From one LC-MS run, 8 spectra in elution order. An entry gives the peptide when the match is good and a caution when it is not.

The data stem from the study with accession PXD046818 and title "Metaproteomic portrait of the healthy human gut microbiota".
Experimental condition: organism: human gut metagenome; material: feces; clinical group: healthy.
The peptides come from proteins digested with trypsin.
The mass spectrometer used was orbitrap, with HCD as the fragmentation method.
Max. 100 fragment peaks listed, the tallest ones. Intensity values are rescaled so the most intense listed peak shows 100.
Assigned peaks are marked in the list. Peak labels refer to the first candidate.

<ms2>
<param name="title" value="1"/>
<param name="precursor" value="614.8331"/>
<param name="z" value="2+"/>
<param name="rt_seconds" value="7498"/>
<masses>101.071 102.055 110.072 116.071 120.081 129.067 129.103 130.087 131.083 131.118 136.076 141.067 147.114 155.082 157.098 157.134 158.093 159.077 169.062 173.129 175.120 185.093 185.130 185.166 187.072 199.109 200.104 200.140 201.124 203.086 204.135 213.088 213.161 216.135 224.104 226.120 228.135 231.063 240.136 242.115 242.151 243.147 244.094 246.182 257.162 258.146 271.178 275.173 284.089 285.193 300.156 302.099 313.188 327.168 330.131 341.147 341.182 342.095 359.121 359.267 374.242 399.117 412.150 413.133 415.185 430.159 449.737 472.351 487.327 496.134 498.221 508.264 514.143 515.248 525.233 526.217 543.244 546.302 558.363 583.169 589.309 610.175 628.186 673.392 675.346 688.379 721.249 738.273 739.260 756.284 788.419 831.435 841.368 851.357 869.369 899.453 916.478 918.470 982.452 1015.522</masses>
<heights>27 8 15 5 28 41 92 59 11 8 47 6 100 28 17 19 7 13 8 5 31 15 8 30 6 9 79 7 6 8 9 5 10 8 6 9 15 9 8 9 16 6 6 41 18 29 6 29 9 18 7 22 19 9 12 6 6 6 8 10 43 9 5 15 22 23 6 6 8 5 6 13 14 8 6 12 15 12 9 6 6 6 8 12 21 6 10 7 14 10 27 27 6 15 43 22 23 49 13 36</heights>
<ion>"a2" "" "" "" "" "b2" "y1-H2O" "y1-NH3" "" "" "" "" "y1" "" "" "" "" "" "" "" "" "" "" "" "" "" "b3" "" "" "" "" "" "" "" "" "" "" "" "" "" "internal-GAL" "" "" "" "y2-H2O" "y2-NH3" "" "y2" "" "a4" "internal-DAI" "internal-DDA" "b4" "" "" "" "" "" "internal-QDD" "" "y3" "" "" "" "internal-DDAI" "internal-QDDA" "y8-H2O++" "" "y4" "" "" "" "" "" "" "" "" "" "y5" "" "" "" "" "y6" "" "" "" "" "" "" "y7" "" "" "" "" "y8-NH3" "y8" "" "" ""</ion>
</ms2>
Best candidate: AGALQDDAIVQK, 0.99
Bonds covered: 10 of 11 | Specificity: one end was not made by the enzyme

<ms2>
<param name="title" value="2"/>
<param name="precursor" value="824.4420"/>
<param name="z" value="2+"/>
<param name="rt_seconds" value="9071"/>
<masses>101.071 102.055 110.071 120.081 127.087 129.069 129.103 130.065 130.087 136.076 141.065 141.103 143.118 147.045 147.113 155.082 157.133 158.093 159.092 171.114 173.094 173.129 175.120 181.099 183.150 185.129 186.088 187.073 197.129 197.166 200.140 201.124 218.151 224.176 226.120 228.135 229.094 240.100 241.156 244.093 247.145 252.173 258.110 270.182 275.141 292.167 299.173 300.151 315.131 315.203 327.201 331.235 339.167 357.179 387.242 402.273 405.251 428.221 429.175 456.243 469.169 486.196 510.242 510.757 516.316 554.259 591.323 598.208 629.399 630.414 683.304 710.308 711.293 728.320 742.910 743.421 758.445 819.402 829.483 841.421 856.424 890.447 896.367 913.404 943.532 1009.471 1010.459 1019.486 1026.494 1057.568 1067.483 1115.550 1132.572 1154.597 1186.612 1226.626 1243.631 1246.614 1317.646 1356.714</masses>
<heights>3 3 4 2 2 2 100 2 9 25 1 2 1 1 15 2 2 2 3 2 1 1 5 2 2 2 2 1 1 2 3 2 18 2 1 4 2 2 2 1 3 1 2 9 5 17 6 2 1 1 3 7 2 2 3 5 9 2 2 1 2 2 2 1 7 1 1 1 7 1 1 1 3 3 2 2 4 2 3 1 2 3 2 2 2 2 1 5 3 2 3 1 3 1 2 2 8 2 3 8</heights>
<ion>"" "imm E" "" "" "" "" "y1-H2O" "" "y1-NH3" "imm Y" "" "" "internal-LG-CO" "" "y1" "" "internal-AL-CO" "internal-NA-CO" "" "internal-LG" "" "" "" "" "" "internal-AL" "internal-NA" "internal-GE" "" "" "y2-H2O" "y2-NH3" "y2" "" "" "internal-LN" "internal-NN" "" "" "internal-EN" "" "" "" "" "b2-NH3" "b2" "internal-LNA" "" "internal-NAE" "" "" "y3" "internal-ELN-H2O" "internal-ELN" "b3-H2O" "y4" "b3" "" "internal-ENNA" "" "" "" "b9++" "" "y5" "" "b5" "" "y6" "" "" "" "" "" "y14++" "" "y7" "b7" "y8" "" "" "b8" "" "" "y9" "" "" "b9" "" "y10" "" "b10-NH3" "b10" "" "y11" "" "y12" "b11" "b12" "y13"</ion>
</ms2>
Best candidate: YKLGENNAELNALAK, 0.99
Bonds covered: 14 of 14 | Specificity: one end was not made by the enzyme

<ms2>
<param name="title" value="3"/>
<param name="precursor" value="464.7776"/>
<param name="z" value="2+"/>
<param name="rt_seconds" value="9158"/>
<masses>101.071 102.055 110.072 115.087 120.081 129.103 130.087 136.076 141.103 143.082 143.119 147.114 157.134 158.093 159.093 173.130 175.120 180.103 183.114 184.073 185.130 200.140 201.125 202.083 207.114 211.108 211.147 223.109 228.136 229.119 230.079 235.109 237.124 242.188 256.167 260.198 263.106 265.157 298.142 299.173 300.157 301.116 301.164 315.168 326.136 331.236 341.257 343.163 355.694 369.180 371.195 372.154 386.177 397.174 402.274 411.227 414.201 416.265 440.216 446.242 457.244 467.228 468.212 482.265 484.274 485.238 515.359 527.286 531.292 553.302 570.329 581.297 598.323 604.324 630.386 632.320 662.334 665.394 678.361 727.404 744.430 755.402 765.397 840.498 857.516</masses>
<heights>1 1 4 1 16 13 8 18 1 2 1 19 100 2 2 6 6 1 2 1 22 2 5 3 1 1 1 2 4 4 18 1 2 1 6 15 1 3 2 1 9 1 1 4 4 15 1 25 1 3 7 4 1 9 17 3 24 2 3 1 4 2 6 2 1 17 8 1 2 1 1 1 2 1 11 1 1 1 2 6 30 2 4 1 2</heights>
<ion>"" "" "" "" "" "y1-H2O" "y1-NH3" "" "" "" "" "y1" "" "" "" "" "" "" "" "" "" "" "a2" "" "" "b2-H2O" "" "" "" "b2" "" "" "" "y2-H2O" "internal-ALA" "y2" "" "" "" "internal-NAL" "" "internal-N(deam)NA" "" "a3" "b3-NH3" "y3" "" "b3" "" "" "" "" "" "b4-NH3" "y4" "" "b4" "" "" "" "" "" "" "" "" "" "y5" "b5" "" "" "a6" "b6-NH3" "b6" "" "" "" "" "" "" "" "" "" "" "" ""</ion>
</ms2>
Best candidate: LN(deam)NALAAIK, 0.80 / LNN(deam)ALAAIK, 0.10 / VQDALALAK, 0.05

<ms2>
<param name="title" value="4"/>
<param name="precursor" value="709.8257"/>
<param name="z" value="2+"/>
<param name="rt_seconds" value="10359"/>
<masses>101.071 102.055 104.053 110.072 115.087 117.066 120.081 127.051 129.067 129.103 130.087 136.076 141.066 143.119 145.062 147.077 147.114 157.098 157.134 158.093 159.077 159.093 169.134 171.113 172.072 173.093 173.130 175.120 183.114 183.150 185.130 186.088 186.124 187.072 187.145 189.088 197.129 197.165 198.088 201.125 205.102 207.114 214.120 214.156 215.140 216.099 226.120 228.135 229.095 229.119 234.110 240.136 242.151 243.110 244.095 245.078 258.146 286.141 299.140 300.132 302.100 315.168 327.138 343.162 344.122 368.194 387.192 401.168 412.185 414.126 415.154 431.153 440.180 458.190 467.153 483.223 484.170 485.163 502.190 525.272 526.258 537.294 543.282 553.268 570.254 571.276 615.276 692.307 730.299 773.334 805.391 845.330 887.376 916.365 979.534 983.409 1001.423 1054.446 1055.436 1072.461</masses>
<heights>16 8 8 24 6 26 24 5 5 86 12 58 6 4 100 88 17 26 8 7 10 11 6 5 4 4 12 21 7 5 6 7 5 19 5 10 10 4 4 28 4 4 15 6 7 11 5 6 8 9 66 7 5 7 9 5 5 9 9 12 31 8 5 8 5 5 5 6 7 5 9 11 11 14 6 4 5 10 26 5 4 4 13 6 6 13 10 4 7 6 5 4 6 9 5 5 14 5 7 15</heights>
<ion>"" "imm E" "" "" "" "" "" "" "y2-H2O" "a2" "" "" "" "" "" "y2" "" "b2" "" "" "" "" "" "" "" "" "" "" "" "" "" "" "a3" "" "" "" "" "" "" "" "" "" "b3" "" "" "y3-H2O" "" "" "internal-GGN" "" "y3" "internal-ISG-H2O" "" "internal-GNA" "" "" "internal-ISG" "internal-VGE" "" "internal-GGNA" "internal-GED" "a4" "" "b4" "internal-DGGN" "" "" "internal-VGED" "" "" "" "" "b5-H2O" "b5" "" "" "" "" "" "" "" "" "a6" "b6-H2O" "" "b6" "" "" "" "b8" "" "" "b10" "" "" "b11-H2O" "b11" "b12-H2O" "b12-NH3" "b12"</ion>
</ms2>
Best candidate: GVGEDISDGGNAISGA, 0.99
Bonds covered: 11 of 15 | Specificity: one end was not made by the enzyme

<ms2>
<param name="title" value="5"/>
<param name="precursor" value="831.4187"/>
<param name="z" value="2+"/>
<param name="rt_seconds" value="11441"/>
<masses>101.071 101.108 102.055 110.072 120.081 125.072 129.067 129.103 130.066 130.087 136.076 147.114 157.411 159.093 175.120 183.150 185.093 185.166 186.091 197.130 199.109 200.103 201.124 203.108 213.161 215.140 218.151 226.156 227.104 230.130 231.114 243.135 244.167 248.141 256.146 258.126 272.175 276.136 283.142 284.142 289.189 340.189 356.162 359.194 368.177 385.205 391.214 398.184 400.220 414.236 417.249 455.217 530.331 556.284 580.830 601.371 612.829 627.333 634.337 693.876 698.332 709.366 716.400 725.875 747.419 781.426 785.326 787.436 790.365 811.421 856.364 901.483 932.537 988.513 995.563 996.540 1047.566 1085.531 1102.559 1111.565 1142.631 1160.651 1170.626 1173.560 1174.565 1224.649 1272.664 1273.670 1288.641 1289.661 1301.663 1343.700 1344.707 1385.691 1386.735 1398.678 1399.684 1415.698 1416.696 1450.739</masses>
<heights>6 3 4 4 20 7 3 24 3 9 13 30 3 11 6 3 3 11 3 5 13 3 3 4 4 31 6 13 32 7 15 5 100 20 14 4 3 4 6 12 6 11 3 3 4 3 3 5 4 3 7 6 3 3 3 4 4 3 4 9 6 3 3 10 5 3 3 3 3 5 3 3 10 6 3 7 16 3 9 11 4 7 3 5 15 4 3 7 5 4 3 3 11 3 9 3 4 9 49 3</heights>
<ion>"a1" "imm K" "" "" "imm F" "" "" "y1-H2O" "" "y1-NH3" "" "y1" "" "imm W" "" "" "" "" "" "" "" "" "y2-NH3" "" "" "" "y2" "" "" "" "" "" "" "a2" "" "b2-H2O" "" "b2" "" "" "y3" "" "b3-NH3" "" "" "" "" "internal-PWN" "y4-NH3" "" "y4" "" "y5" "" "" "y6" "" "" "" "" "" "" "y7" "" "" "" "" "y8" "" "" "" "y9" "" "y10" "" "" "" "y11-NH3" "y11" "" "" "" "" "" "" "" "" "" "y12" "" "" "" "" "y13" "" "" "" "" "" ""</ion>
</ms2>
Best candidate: QFPWNSNADAIQAAK as its M+1 isotope, 0.90
Bonds covered: 13 of 14

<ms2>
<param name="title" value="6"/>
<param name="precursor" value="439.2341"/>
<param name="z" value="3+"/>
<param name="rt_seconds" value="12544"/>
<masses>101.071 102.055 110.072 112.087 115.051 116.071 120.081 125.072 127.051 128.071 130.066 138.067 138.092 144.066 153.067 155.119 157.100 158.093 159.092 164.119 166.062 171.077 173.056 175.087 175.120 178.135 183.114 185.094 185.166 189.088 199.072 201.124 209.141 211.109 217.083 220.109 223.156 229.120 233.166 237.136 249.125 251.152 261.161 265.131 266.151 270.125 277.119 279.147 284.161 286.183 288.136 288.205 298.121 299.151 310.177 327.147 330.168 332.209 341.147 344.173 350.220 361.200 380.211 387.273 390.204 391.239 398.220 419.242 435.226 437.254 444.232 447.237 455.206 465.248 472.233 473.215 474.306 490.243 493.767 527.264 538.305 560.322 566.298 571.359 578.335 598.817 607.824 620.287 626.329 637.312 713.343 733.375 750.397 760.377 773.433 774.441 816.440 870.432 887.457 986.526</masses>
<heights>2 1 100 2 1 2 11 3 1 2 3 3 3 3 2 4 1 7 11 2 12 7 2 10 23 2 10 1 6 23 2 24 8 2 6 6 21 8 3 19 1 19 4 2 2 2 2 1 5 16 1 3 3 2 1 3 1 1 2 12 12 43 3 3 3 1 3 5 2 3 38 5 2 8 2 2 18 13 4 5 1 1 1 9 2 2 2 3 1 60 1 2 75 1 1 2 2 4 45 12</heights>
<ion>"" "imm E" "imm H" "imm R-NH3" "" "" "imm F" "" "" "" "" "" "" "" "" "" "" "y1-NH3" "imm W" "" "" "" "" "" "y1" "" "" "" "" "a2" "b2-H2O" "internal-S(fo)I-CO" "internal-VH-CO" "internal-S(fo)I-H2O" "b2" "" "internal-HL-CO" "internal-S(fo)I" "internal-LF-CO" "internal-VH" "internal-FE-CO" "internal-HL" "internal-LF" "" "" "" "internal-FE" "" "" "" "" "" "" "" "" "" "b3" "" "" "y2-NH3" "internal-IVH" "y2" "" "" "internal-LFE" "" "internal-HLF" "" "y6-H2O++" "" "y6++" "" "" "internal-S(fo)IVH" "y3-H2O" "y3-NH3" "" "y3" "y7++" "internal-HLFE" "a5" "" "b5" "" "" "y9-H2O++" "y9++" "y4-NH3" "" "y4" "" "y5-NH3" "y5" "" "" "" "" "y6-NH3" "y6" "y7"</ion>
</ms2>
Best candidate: TS(fo)IVHLFEWR, 0.70 / (fo)-TSIVHLFEWR, 0.15

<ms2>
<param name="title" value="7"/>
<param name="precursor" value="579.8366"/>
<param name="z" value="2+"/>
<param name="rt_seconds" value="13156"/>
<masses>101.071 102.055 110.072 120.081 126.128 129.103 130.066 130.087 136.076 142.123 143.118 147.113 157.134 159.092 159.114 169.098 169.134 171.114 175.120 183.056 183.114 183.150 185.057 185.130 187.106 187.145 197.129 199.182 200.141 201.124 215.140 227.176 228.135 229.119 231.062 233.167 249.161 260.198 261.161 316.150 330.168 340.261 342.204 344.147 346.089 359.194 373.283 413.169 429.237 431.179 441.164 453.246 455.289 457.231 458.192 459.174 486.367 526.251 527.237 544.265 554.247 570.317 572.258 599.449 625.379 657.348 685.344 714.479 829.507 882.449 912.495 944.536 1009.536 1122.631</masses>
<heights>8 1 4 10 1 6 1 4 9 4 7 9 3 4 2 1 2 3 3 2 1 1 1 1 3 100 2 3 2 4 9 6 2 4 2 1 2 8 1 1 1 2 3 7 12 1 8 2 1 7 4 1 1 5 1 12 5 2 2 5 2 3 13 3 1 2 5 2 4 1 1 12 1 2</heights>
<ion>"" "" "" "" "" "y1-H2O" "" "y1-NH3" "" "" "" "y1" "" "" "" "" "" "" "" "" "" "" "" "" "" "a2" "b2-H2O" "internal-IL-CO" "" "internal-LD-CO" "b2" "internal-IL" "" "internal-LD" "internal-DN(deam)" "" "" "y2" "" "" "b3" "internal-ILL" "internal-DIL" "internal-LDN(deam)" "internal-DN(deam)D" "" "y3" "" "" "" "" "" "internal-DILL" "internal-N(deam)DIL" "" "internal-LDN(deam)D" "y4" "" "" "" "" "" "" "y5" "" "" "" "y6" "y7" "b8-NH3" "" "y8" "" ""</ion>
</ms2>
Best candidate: TLDN(deam)DILLIK, 0.99
Bonds covered: 8 of 9

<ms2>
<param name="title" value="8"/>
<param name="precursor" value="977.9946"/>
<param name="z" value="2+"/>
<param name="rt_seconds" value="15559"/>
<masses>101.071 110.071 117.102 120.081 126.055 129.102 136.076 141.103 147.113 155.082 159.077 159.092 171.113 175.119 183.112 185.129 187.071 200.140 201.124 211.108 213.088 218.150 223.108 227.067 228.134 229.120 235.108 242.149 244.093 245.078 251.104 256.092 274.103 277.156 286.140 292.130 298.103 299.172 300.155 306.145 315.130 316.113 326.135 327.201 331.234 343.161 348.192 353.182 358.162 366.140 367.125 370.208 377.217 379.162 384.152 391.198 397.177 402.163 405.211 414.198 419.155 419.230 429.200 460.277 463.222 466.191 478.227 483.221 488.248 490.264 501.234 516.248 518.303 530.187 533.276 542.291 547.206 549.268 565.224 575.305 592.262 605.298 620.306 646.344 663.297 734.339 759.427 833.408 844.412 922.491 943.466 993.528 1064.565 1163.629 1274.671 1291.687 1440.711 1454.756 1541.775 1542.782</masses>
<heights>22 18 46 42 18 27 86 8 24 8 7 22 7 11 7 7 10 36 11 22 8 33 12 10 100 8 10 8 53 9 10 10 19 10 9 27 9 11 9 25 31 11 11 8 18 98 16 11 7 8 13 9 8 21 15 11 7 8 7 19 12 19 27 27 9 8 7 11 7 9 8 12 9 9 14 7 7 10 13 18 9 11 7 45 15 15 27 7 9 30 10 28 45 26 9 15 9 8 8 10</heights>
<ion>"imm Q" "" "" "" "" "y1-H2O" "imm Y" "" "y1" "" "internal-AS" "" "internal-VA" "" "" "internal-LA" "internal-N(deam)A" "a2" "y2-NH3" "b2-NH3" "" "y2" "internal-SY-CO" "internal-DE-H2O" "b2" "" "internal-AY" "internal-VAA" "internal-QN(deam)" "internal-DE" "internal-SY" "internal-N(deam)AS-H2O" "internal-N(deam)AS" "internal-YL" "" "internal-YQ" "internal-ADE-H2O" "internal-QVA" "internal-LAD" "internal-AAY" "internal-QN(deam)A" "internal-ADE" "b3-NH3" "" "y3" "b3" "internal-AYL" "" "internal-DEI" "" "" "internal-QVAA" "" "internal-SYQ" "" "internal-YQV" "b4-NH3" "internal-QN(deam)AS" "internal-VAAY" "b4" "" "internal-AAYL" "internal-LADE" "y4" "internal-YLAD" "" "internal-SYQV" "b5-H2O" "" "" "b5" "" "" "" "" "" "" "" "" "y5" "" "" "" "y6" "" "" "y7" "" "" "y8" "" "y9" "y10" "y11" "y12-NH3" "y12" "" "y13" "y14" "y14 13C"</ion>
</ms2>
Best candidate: VQN(deam)ASYQVAAYLADEIAK, 0.99
Bonds covered: 16 of 17